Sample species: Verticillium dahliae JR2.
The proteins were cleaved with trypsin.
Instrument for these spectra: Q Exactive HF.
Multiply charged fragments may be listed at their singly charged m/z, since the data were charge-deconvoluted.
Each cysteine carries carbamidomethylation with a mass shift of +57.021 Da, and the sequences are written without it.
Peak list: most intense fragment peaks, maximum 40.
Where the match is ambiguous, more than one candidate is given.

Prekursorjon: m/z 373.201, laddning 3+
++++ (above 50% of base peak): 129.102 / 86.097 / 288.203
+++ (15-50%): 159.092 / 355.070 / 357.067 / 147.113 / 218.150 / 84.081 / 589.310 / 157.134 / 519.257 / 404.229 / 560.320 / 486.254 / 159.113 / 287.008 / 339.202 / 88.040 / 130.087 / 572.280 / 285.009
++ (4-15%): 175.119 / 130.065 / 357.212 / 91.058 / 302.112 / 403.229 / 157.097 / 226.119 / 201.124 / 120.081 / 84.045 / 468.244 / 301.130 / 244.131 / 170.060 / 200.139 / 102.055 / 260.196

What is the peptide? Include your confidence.
DKLELDWAK, probability 99%

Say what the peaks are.
84.045: E-18 immonium | 84.081: K-17 immonium | 86.097: L/I immonium | 88.040: a1 | 102.055: E immonium | 129.102: y1-18 | 130.087: y1-17 | 147.113: y1 | 159.092: W immonium | 200.139: y2-18 | 201.124: y2-17 | 218.150: y2 | 226.119: b2-18 | 244.131: b2 | 302.112: internal DW | 339.202: b3-18 | 357.212: b3 | 404.229: y3 | 468.244: b4-18 | 486.254: b4 | 519.257: y4

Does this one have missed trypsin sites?
The sequence shows 1: after K2.

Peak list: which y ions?
y1, y2, y3 and y4.

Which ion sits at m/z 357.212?
Peak at m/z 357.212, assigned b3: the first 3 residues (DKL), charge 1+.